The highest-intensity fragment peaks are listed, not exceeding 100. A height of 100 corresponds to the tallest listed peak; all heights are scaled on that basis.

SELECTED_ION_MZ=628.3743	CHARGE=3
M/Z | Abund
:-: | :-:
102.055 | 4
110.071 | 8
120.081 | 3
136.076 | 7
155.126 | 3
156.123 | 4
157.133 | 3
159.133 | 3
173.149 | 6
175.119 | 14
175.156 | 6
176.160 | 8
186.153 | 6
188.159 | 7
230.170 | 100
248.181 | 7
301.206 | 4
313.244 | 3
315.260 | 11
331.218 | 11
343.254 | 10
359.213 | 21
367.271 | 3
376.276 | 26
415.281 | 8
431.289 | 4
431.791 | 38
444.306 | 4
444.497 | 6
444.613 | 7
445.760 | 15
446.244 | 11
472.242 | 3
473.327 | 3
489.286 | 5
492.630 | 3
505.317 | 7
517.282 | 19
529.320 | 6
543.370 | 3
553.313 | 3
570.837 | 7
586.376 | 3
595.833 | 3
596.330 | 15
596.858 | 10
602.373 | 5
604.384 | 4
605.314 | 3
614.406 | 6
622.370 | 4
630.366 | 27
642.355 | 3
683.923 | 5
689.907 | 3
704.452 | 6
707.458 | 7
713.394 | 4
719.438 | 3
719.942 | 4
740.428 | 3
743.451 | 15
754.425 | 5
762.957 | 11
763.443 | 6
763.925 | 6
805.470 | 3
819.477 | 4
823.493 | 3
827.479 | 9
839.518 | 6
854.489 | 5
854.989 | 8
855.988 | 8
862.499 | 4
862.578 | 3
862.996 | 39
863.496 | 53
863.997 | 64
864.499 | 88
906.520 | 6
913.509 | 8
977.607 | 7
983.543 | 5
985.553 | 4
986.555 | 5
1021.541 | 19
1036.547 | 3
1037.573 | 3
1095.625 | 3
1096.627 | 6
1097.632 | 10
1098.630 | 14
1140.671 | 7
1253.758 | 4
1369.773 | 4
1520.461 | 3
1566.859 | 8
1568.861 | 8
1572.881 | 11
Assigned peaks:
immonium E 102.055
immonium Y 136.076
tag ion 230.170
a1 331.218
b1 359.213
y1 376.276
y3²⁺ 431.791
b2 446.244
a3 489.286
y2 505.317
b3 517.282
y5²⁺ 570.837
a4 602.373
parent-H2O³⁺ 622.370
b4 630.366
y7²⁺ 683.923
b8²⁺ 689.907
y8²⁺ 719.438
y8²⁺ 13C 719.942
b5 743.451
b9²⁺ 754.425
y9²⁺ 762.957
y3 862.578
b6 906.520
y4 977.607
b7 1021.541
y5 1140.671
y6 1253.758
Call: (+229.16)-ESALLYDK(+229.16)EK(+229.16) (prob. 99%)
Mods: a TMT 6/10/11-plex tag on the N-terminus, a TMT 6/10/11-plex tag on K8 and a TMT 6/10/11-plex tag on K10 | Calculated mass: 1882.1020 Da | Precursor mass error: -0.5 ppm | Intensity explained: 38% | From protein: Endoplasmic reticulum aminopeptidase 1 (Erap1, Q9JJ22) | Protein's organism: Rattus norvegicus | Precursor neutral mass: 1882.101 Da

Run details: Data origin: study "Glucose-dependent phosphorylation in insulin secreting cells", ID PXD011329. The sample was taken from Rattus norvegicus. Experimental condition: strain: INS-1E; material: cell lysate; medium: Krebs-Ringer bicarbonate HEPES buffer; multiplexed conditions: high glucose 16.7 mM and low glucose 2.5 mM at 5, 30 and 60 min. The proteins had been digested by trypsin. The instrument used was LTQ Orbitrap Elite.